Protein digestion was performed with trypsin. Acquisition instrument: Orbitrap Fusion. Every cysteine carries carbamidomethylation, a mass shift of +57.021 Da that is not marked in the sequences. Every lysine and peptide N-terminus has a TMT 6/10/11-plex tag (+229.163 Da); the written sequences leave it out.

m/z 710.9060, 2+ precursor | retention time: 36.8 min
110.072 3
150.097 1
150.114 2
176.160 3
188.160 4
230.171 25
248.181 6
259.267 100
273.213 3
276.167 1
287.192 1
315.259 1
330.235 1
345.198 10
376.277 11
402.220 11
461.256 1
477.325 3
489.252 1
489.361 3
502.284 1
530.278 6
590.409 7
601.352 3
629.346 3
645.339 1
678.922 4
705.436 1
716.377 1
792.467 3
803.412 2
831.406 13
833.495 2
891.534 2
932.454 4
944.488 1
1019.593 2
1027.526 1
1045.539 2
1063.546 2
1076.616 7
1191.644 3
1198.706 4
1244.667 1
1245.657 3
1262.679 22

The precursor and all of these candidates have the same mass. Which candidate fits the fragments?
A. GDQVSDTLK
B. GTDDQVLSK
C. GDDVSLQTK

Pick A, GDQVSDTLK. Tally of matched b and y ions: 15 for A, 3 for B and 7 for C.

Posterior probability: 99%
Ions assigned: 230.171 is cleaved tag, 287.192 is b1, 376.277 is y1, 402.220 is b2, 489.361 is y2, 502.284 is a3, 530.278 is b3, 590.409 is y3, 601.352 is a4, 629.346 is b4, 705.436 is y4, 716.377 is b5, 792.467 is y5, 803.412 is a6, 831.406 is b6, 891.534 is y6, 932.454 is b7, 1019.593 is y7, 1027.526 is b8-H2O, 1045.539 is b8